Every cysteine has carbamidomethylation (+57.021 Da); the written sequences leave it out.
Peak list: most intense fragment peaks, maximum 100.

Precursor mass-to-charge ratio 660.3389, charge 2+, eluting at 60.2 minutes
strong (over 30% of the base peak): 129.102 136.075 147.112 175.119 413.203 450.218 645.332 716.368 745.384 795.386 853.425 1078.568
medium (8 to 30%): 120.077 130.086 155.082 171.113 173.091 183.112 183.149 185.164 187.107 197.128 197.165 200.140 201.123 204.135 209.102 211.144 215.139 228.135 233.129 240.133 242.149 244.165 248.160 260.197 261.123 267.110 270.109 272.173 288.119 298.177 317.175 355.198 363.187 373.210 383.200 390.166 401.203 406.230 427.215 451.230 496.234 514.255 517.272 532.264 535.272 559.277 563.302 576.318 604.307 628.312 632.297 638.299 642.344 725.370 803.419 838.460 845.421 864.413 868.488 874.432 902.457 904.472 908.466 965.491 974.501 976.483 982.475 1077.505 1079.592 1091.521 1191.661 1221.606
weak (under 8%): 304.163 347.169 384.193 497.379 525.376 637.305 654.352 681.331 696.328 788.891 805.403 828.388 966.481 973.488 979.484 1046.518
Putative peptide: [Gln->pyro-Glu]-QILEHAQAVGDR
Estimated probability: 99%
PTMs: cyclisation to pyroglutamate on the N-terminus
Elemental formula: C56H90N18O19
Mass error: +0.2 ppm
Share of listed intensity explained: 25%
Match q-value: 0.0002
Order taken from the database: Q1-L3, G10-D11
Fragment matches: 716.368 = y7, 175.119 = y1, 645.332 = y6, 853.425 = y8, 450.218 = b4-NH3, 604.307 = b5, 427.215 = y8++, 517.272 = y5, 803.419 = b7, 451.230 = internal-LEHA, 197.128 = a2, 982.475 = y9, 228.135 = internal-AVG, 628.312 = y6-NH3, 874.432 = b8, 347.169 = y3

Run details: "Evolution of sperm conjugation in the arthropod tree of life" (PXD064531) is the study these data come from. Sample details: organism: Cuerna striata; material: spermatostyles (pooled from several males); extract: SDS-PAGE gel slice, in-gel tryptic digest; fraction: gel slice 2. Protein digestion was performed with trypsin. Mass spectrometer: Orbitrap Fusion Lumos.